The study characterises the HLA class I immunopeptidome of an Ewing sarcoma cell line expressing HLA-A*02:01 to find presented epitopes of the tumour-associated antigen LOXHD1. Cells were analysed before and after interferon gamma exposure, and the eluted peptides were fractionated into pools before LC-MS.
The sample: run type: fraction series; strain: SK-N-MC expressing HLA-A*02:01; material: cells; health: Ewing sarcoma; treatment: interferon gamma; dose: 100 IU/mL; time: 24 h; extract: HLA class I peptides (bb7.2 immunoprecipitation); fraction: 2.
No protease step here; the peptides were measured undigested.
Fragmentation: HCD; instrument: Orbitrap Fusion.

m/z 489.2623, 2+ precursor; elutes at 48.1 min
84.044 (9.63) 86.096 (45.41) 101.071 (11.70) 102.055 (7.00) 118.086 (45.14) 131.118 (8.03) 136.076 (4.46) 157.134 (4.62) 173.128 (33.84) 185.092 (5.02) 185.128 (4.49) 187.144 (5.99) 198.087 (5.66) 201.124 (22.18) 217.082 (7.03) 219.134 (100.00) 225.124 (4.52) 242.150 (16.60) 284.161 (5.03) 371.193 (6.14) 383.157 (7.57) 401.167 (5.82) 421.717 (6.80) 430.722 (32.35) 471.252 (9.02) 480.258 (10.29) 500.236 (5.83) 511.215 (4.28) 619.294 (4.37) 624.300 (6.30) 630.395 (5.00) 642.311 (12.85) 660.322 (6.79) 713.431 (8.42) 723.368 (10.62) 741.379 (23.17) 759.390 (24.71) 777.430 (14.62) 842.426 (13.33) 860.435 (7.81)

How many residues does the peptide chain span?
9 residues long.

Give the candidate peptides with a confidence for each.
{"IQSETTVTV": 0.99}

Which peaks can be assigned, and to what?
y1 (118.086), y2 (219.134), b2 (242.150), b6 (660.322), b7 (759.390), b8 (860.435), y2-H2O (201.124), b2-NH3 (225.124), b6-H2O (642.311), b7-H2O (741.379), b8-H2O (842.426), parent-H2O(2+) (480.258), internal SE (217.082), immonium E-H2O (84.044), immonium L/I (86.096), immonium Q (101.071), immonium E (102.055)

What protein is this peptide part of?
Hemicentin-1 (HMCN1, Q96RW7), residues 876 to 884.

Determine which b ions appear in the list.
b2, b6, b7 and b8.

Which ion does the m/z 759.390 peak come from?
You are looking at b7 at m/z 759.390, which corresponds to the first 7 residues (IQSETTV), charge 1+.